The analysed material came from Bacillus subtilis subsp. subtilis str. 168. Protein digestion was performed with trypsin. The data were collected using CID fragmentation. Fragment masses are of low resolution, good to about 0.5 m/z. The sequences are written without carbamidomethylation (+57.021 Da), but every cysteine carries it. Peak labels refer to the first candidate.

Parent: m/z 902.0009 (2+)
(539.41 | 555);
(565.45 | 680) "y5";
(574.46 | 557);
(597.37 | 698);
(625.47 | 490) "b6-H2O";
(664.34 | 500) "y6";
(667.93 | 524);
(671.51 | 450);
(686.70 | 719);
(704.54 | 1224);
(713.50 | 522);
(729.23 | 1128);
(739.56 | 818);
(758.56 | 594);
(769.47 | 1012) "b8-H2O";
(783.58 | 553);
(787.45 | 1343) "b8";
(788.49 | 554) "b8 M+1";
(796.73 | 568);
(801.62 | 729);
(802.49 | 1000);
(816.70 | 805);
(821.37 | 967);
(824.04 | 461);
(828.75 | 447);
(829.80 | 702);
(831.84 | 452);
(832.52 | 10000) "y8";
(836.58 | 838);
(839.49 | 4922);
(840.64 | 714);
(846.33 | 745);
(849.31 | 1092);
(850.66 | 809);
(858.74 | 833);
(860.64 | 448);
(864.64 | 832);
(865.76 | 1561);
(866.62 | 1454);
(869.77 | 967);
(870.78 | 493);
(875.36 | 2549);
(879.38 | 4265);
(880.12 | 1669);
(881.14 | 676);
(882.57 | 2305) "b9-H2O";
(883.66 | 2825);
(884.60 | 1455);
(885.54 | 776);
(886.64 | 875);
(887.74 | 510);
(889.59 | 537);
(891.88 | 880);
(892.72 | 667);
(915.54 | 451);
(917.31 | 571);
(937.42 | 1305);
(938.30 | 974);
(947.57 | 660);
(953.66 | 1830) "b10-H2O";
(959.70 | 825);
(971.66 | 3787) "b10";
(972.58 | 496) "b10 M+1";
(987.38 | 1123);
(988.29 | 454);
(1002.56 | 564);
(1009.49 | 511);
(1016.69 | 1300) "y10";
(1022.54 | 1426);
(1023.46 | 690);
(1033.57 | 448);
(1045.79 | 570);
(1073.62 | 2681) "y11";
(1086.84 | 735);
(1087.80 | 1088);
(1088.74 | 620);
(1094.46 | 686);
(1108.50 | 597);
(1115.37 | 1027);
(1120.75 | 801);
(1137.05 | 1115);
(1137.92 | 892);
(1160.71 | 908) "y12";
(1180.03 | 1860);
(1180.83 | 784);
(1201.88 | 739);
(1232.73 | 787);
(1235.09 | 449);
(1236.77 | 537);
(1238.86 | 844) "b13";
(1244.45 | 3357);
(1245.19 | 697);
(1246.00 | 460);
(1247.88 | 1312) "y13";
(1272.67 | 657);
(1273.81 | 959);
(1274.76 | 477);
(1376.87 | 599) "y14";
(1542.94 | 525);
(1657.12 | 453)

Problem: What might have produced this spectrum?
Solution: IVTIESSGIAPAVM[+15.9949]TGLK [99%]

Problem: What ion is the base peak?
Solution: m/z 832.52 is due to y8, that is, the last 8 residues (PAVMTGLK), charge 1+.

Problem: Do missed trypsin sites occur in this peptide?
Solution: None were missed.

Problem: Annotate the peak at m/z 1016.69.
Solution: At m/z 1016.69 the ion is y10, which denotes the last 10 residues (IAPAVMTGLK), charge 1+.